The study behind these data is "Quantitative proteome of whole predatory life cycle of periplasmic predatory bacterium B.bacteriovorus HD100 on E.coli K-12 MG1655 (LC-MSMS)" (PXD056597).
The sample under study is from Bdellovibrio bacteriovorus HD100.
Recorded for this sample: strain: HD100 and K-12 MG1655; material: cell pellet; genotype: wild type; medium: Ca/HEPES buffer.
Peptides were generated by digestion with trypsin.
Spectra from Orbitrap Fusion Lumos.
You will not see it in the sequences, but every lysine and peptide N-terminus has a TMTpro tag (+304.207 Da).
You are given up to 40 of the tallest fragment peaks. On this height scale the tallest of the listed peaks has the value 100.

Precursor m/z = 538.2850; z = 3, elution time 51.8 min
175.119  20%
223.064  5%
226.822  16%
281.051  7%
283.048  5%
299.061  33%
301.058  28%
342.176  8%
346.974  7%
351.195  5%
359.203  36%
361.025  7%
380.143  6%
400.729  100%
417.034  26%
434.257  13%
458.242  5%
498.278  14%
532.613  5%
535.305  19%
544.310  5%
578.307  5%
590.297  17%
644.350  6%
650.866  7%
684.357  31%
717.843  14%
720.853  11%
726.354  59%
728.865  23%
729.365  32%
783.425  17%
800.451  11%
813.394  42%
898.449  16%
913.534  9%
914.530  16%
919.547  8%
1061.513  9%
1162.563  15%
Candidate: ETYDVWRPSR, probability 99%
Elemental formula: C66[13C]7H110N18[15N]2O21
Precursor mass error: +0.1 ppm
Backbone bonds with an ion: 7 of 9
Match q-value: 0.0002
Protein match: Transcriptional reguator, TetR family (Bd3521, Q6MHM0)
Ions assigned: y1 = 175.119 | y3-NH3 = 342.176 | y5^2 = 351.195 | y3 = 359.203 | TYD internal = 380.143 | y6^2 = 400.729 | b1 = 434.257 | y7^2 = 458.242 | y4-NH3 = 498.278 | precursor-NH3^3 = 532.613 | b2 = 535.305 | y9^2 = 590.297 | y5-NH3 = 684.357 | y6-NH3 = 783.425 | y6 = 800.451 | b4 = 813.394 | y7-NH3 = 898.449 | y8-NH3 = 1061.513 | y9-NH3 = 1162.563